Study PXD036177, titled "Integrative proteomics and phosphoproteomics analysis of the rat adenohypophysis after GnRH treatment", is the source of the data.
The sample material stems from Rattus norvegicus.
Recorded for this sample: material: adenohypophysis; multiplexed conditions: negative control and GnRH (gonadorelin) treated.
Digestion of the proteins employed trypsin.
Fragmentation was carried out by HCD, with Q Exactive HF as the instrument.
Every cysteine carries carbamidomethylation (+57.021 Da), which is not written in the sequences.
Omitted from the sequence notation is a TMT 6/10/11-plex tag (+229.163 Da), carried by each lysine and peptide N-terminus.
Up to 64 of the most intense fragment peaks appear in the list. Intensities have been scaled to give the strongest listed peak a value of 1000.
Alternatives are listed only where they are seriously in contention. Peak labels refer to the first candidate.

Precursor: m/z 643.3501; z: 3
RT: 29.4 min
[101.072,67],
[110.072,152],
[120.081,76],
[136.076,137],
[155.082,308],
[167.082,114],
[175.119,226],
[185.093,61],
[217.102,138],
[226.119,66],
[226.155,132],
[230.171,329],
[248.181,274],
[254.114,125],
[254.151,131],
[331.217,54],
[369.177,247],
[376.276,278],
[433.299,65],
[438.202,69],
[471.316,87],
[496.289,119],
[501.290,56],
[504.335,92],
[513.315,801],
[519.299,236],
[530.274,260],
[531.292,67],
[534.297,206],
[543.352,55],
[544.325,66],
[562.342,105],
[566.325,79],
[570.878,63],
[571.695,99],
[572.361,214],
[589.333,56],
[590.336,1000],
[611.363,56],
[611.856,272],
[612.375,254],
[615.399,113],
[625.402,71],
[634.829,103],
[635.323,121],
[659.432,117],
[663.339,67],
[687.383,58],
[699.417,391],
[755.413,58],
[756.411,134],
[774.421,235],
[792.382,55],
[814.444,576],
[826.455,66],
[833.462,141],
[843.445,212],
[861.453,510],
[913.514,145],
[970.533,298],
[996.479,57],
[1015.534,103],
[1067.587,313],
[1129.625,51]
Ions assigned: b4 = 590.336, y4 = 513.315, y7 = 814.444, b7 = 861.453, y6 = 699.417, tag ion = 230.171, y10 = 1067.587, internal PG = 155.082, y9 = 970.533, internal PSSP = 369.177, b3 = 519.299, b6 = 774.421, y1 = 175.119, b7-H2O = 843.445, y10 2+ = 534.297, y8 = 913.514, a7 = 833.462, b6-H2O = 756.411, internal PGV = 254.151, y4-NH3 = 496.289, internal PS-H2O = 167.082, a4 = 562.342, b9 = 1015.534, immonium Q = 101.072, internal PS = 185.093, b5 = 687.383, b3-H2O = 501.290, b1 = 331.217
Matches:
* TSTAPSSPGVDSVPLQR, high, 99%
Modified residues: only the fixed ones; Chemical formula: C79[13C]4H139N22[15N]O29; Theoretical neutral mass: 1927.0214 Da; Precursor error: +3.7 ppm; Bonds covered: 12 of 16; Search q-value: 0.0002; Protein match: Catenin delta 2 (Ctnnd2, F1M787); Location: 452-468; Protein's organism: Rattus norvegicus; Residues the ladder does not order: S2-T3, S12-V13, P14-Q16